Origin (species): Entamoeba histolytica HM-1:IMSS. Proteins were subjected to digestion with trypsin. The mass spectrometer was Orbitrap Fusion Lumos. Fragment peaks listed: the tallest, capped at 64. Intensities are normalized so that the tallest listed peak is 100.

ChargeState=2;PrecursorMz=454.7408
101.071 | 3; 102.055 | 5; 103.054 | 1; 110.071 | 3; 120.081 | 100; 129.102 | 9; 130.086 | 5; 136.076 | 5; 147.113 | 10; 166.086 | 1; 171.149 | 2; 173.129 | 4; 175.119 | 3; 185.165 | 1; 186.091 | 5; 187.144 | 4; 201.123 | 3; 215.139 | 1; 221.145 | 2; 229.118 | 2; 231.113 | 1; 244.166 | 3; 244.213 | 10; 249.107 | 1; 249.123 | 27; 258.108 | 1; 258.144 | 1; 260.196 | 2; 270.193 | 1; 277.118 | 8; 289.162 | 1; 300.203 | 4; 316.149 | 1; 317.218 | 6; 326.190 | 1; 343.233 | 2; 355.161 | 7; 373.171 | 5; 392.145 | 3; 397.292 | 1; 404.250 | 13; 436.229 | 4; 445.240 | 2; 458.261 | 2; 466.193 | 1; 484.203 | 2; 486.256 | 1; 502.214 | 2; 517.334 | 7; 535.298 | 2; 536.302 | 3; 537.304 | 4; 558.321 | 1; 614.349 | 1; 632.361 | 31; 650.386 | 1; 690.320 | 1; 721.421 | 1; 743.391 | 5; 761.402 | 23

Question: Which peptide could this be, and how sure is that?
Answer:
1. FEDISGIK | confident

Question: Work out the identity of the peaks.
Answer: {"102.055": "E immonium", "120.081": "F immonium", "129.102": "y1-H2O", "130.086": "y1-NH3", "147.113": "y1", "173.129": "IS-CO internal", "201.123": "IS internal", "229.118": "DI internal", "249.123": "a2", "258.144": "ISG internal", "260.196": "y2", "277.118": "b2", "316.149": "DIS internal", "317.218": "y3", "373.171": "DISG internal", "392.145": "b3", "404.250": "y4", "517.334": "y5", "614.349": "y6-H2O", "632.361": "y6", "743.391": "y7-H2O", "761.402": "y7"}

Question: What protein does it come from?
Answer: VASt domain-containing protein (EHI_024350, C4M0I0), residues 75 to 82.